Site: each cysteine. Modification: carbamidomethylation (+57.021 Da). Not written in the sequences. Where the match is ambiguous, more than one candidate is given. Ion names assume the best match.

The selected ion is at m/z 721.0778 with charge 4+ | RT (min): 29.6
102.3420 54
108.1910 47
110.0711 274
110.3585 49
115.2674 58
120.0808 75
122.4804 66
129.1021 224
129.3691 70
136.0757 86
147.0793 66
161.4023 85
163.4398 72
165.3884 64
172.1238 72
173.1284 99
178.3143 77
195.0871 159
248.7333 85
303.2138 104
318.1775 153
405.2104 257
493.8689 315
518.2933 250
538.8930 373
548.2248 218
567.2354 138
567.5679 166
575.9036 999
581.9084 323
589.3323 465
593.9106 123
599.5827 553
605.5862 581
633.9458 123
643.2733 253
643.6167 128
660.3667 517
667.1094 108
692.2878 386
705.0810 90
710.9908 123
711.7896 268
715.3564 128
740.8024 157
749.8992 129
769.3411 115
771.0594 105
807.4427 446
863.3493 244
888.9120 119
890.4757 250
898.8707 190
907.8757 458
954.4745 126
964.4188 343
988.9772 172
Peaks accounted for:
605.5862,b16(3+)
660.3667,y7
589.3323,y6
907.8757,b16(2+)
807.4427,y8
692.2878,b18(3+)
964.4188,b17(2+)
581.9084,b15(3+)
493.8689,b13(3+)
110.0711,immonium H
711.7896,b12(2+)
405.2104,y4
643.2733,b17(3+)
518.2933,y5
890.4757,y9-64
863.3493,b15-18(2+)
129.1021,y1-18
548.2248,b14(3+)
898.8707,b16-18(2+)
195.0871,b2
318.1775,y3
954.4745,y9
705.0810,precursor-64(4+)
136.0757,immonium Y
120.0808,immonium F
Best candidate: HGADVNCHQHEHGYTALM[+15.9949]FAALSGNK
Chance of being right: 99%
Chemical formula: C122H181N39O39S2 | Precursor mass error: +0.0 ppm | Intensity explained: 59% | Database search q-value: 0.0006 | Protein: Ankyrin repeat and MYND domain-containing protein 2 (ANKMY2, Q8IV38) | Protein's organism: Homo sapiens | Measured neutral mass: 2880.282 Da | Residues the ladder does not order: H1-G2, A3-H12, G24-K26

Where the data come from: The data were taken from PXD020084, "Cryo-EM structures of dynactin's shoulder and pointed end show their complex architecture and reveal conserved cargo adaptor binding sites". This one is from Homo sapiens. Digestion was done with trypsin. The instrument was Orbitrap Fusion Lumos.